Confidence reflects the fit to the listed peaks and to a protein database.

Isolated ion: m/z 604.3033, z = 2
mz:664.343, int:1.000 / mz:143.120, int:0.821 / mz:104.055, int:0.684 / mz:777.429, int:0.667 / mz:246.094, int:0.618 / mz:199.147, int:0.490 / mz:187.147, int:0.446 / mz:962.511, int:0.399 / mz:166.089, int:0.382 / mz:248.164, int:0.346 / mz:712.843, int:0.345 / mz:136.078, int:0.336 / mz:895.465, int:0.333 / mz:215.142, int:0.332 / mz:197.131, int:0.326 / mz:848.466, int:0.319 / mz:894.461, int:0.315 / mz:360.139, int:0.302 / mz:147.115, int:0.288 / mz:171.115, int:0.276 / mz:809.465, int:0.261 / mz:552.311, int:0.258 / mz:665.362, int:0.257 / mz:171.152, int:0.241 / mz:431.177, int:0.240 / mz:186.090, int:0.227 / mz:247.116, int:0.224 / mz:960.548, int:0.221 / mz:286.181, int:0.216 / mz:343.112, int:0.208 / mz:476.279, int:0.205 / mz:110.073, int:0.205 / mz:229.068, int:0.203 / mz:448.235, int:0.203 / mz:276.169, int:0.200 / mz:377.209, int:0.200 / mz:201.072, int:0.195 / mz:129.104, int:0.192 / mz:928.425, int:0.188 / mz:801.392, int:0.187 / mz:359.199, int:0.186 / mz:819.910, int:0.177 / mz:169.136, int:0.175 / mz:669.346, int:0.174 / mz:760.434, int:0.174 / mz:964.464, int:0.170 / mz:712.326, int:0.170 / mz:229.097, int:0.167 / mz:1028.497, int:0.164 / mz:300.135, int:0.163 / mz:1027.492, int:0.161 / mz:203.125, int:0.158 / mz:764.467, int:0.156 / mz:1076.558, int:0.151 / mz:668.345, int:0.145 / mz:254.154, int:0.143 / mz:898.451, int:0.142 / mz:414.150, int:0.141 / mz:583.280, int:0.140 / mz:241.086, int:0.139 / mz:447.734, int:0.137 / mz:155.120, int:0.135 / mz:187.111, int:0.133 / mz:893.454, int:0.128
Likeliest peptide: MNNALGMVETK (0.99)
Modifications: none; Formula: C49H86N14O17S2; Share of listed intensity explained: 39%; Backbone bonds with an ion: 9 of 10; Precursor neutral mass: 1206.592 Da
Peak assignments: [(147.115, "y1"), (248.164, "y2"), (377.209, "y3"), (476.279, "y4"), (664.343, "y6"), (777.429, "y7"), (848.466, "y8"), (962.511, "y9"), (1076.558, "y10"), (246.094, "b2"), (360.139, "b3"), (431.177, "b4"), (129.104, "y1-H2O"), (359.199, "y3-H2O"), (229.068, "b2-NH3"), (343.112, "b3-NH3"), (414.150, "b4-NH3"), (583.280, "b6-H2O"), (300.135, "int NNA"), (104.055, "Imm-M")]

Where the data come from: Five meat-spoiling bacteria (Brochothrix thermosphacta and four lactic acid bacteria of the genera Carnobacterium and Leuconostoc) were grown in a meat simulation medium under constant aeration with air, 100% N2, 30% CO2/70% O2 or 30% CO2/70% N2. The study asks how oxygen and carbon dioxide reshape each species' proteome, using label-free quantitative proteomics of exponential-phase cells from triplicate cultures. Recorded for this sample: material: bacterial cells; medium: meat simulation medium; time: exponential growth phase. The protease used was trypsin. Acquired on Q Exactive HF-X with HCD.